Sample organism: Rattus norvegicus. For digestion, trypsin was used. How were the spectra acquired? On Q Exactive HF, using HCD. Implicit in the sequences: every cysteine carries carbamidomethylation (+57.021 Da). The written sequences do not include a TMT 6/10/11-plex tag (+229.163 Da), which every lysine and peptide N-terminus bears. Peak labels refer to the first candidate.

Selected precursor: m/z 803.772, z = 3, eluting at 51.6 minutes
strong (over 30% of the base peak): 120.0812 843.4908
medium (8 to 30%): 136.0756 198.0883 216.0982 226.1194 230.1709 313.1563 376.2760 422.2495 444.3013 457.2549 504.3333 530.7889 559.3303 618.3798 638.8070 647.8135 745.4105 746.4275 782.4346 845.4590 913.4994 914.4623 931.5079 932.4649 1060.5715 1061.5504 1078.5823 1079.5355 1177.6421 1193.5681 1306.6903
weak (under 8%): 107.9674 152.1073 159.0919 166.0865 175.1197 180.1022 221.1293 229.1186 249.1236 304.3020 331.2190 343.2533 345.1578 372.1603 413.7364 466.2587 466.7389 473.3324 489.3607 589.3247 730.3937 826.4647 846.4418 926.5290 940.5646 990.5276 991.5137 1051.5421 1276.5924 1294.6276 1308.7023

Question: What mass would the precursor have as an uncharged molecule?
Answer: Evaluating 3 × (m/z − 1.00728) gives 2408.294 Da.

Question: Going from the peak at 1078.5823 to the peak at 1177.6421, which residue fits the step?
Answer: Spacing 99.0598 -> valine (V), residue mass 99.0684.

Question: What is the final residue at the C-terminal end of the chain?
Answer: It is lysine (K).

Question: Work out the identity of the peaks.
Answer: {"120.0812": "immonium F", "159.0919": "immonium W", "226.1194": "PQ internal", "229.1186": "ID internal", "230.1709": "whole tag", "331.2190": "b1+", "376.2760": "y1+", "413.7364": "y5-NH3++", "422.2495": "y5++", "444.3013": "b2+", "504.3333": "y2+", "559.3303": "b3+", "618.3798": "y3+", "745.4105": "b4+", "782.4346": "prec-CH4SO+++", "826.4647": "b5-H2O+", "843.4908": "y5+", "913.4994": "b6-H2O+", "926.5290": "y6-CH4SO+", "931.5079": "b6+", "990.5276": "y6+", "1060.5715": "b7-H2O+", "1078.5823": "b7+", "1177.6421": "b8+", "1306.6903": "b9+"}

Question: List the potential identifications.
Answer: {"TIDWVSFVEIM[Oxidation]PQNQK": 0.99}

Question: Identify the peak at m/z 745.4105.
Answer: Identity of m/z 745.4105: b4+ - the first 4 residues (TIDW), charge 1+.

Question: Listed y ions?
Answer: y1, y2, y3, y5 and y6.

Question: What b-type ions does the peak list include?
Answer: b1, b2, b3, b4, b6, b7, b8 and b9.